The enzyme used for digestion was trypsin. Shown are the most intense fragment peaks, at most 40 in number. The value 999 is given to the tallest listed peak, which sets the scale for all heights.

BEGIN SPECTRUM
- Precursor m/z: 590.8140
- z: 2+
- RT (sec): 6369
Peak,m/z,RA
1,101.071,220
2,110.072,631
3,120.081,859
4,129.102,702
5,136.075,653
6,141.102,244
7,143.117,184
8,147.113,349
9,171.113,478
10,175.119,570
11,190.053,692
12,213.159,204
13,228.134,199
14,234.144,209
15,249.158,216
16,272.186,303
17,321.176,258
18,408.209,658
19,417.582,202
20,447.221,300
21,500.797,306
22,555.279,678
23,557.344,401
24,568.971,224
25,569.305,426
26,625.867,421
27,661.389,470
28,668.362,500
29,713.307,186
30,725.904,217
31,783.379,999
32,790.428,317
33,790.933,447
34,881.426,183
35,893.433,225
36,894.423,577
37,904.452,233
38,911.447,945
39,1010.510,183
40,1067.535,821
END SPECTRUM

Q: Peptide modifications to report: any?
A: No reportable modification.

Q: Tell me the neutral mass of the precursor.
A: In daltons, 1179.613, from (m/z − 1.00728) × 2.

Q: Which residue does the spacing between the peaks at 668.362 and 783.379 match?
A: The spacing of 115.017 matches aspartate (D), whose residue mass is 115.027.

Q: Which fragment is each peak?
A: 147.113 -> y1, 234.144 -> y2, 321.176 -> y3, 408.209 -> y4, 555.279 -> y5, 668.362 -> y6, 783.379 -> y7, 911.447 -> y8, 1010.510 -> y9, 1067.535 -> y10, 171.113 -> b2, 129.102 -> y1-18, 893.433 -> y8-18, 894.423 -> y8-17, 447.221 -> y8-18^2+, 143.117 -> a2, 228.134 -> internal VQ, 101.071 -> imm. Q, 120.081 -> imm. F

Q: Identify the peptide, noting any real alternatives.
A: LGVQDLFSSSK (confident, 99%)